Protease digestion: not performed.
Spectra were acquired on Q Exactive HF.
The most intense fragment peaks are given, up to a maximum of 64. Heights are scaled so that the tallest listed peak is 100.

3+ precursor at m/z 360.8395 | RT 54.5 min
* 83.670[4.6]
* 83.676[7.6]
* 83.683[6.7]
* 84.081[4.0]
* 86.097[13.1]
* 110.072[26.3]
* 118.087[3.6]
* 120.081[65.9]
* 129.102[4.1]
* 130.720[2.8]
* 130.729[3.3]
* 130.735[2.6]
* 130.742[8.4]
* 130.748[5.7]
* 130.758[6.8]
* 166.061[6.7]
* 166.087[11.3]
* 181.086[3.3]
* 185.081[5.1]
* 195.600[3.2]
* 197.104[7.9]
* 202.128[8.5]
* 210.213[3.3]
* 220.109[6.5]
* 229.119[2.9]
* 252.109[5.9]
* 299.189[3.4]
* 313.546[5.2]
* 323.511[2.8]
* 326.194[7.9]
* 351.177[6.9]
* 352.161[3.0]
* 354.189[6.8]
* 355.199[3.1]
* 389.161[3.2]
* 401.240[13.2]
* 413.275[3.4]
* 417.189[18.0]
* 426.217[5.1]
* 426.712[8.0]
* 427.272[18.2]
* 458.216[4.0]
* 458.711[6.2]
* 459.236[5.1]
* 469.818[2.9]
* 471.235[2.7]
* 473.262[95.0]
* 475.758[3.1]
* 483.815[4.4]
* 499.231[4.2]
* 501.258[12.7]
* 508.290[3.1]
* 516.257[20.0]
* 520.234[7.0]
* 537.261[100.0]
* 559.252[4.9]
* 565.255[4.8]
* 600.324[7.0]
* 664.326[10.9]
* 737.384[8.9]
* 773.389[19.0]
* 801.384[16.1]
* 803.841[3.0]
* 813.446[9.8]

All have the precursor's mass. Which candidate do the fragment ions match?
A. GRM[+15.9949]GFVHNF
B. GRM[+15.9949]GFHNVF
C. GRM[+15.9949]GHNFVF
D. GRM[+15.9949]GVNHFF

(A)
Totals of matched b and y ions: 8 for A, 5 for B, 3 for C and 3 for D.

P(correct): 99%
Interpreted peaks: 110.072 -> immonium H, 120.081 -> immonium F, 166.087 -> y1, 181.086 -> b3²⁺, 197.104 -> b2-NH3, 351.177 -> int VHN, 352.161 -> y6-NH3²⁺, 354.189 -> b4-CH4SO, 417.189 -> y3, 458.216 -> b8²⁺, 499.231 -> y4-NH3, 501.258 -> b5-CH4SO, 516.257 -> y4, 537.261 -> a5, 565.255 -> b5, 600.324 -> b6-CH4SO, 664.326 -> b6, 737.384 -> b7-CH4SO, 773.389 -> a7, 801.384 -> b7